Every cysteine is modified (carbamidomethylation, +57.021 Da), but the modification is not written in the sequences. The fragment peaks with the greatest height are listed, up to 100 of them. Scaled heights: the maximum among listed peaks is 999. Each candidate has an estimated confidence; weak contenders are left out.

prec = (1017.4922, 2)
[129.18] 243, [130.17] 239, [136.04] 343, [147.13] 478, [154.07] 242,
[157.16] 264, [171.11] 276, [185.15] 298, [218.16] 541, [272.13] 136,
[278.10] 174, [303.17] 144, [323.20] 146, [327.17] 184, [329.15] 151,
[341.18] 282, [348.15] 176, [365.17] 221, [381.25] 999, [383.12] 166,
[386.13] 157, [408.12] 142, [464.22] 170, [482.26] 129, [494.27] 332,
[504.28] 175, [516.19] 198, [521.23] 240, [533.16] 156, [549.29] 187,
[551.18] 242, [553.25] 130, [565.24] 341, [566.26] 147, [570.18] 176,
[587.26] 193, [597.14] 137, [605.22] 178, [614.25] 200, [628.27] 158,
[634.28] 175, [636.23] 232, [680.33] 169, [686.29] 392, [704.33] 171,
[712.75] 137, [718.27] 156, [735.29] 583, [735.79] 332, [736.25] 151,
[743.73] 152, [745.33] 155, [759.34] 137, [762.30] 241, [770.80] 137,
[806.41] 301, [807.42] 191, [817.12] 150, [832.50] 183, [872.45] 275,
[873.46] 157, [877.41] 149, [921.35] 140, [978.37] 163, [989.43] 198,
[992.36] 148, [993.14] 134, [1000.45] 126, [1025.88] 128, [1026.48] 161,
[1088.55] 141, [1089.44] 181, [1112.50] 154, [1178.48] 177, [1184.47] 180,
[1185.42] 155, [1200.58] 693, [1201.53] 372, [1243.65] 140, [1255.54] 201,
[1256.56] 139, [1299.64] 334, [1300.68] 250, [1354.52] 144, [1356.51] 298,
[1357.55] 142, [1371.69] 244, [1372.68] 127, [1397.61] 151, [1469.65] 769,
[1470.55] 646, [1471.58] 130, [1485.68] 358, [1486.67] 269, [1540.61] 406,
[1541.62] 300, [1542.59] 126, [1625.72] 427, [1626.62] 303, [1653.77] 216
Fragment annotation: 129.18 = y1-H2O+; 136.04 = immonium Y; 147.13 = y1+; 157.16 = a2+; 185.15 = b2+; 218.16 = y2+; 272.13 = b3+; 381.25 = y3+; 386.13 = b4+; 494.27 = y4+; 521.23 = a5+; 549.29 = b5+; 565.24 = y5+; 566.26 = y5+ isotope; 636.23 = a6+; 680.33 = y6+; 686.29 = y13++; 718.27 = b7-NH3+; 735.29 = b7+; 806.41 = a8+; 832.50 = y8-H2O+; 877.41 = a9+; 1112.50 = y10-NH3+; 1184.47 = b11+; 1185.42 = b11+ isotope; 1200.58 = y11+; 1201.53 = y11+ isotope; 1255.54 = b12+; 1256.56 = b12+ isotope; 1299.64 = y12+; 1300.68 = y12+ isotope; 1354.52 = b13+; 1469.65 = b14+; 1470.55 = b14+ isotope; 1485.68 = y14+; 1486.67 = y14+ isotope; 1540.61 = b15+; 1541.62 = b15+ isotope; 1653.77 = b16+
Best hit: LASNYDAVAQEAVDAIYAK with a sodium ion in place of a proton (+21.982 Da) (unlocalised) - 90%
Protein match: Phycobilisome protein (Tery_0983, Q117G1) | Species: Trichodesmium erythraeum | Measured neutral mass: 2032.970 Da

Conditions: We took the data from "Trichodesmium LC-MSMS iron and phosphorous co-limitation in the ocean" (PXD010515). organism=Trichodesmium erythraeum IMS101. The sample: strain: IMS101. The sample was digested using trypsin. Mass spectrometer used: Orbitrap Fusion. MS2 resolution: low (0.5 m/z tolerance).